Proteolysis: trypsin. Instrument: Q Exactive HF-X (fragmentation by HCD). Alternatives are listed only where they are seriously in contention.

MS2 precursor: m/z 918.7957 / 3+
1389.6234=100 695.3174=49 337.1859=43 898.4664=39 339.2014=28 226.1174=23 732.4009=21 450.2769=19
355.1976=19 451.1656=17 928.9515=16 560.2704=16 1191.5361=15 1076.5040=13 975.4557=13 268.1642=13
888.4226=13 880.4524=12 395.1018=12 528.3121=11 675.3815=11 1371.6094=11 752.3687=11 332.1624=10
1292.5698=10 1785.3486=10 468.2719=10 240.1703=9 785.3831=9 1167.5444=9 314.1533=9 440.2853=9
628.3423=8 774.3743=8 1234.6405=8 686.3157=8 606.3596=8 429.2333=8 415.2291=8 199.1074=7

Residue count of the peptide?
A total of 26 residues.

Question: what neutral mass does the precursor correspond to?
Computed: 2753.365 Da. Method: (m/z − 1.00728) × 3.

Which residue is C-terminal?
Lysine, i.e. K.

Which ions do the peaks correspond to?
415.2291 y_4+, 528.3121 y_5+, 774.3743 y_7+, 888.4226 y_8+, 975.4557 y_9+, 1076.5040 y_10+, 1191.5361 y_11+, 1292.5698 y_12+, 1389.6234 y_13+, 695.3174 y_13++, 928.9515 y_18++, 332.1624 b_3+, 560.2704 b_5+, 785.3831 b_7+, 898.4664 b_8+, 1371.6094 y_13-H2O+, 686.3157 y_13-H2O++, 314.1533 b_3-H2O+, 880.4524 b_8-H2O+, 1234.6405 b_12-H2O+, 199.1074 PT internal, 226.1174 PQ internal, 268.1642 IPG internal, 339.2014 PQI internal, 355.1976 PGIS internal, 429.2333 SLVE internal, 606.3596 PQIPGI internal

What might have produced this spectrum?
MSLVEPQIPGISIPTDTSNMDLNGPK
Reliability: 99%

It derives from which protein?
Exosome complex exonuclease RRP44 (DIS3, Q9Y2L1), residues 925 to 950.

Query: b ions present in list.
b3, b5, b7 and b8.

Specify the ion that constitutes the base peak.
For m/z 1389.6234, the assignment is y_13+: the last 13 residues (PTDTSNMDLNGPK), charge 1+.

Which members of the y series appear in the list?
y4, y5, y7, y8, y9, y10, y11, y12, y13 and y18.